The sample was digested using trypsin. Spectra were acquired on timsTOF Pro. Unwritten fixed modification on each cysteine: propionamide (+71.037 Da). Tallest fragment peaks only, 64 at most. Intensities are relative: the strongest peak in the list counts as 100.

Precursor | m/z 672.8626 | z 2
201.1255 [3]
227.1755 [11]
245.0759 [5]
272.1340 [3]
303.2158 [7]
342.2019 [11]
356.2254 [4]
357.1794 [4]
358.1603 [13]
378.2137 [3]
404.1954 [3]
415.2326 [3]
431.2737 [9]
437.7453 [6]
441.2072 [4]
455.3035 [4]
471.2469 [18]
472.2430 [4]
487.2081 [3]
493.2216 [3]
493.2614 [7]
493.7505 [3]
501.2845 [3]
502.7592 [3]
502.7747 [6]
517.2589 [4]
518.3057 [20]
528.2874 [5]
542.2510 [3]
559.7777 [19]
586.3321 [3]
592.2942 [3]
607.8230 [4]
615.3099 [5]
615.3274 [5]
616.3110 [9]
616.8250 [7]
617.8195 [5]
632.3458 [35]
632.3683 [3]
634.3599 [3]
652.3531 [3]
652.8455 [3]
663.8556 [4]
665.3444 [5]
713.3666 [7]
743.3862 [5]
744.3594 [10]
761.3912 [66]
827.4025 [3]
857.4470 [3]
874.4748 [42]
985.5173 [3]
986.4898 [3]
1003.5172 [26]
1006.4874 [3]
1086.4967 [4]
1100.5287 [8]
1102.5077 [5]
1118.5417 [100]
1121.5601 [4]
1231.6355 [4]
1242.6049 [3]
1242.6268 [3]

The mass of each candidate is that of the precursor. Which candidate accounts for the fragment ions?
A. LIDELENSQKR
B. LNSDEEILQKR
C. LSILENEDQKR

A, sequence LIDELENSQKR.

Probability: 99%
Marked peaks:
mz,ion
227.1755,b2
245.0759,int. DE
303.2158,y2
342.2019,b3
357.1794,int. LEN
358.1603,int. IDE
431.2737,y3
437.7453,y7 2+
471.2469,b4
493.2614,y8-H2O 2+
493.7505,y8-NH3 2+
501.2845,y4-NH3
518.3057,y4
559.7777,y9 2+
615.3274,y5-NH3
616.3110,y10 2+
632.3458,y5
663.8556,prec-H2O 2+
713.3666,b6
743.3862,y6-H2O
744.3594,y6-NH3
761.3912,y6
827.4025,b7
857.4470,y7-NH3
874.4748,y7
985.5173,y8-H2O
986.4898,y8-NH3
1003.5172,y8
1100.5287,y9-H2O
1118.5417,y9
1231.6355,y10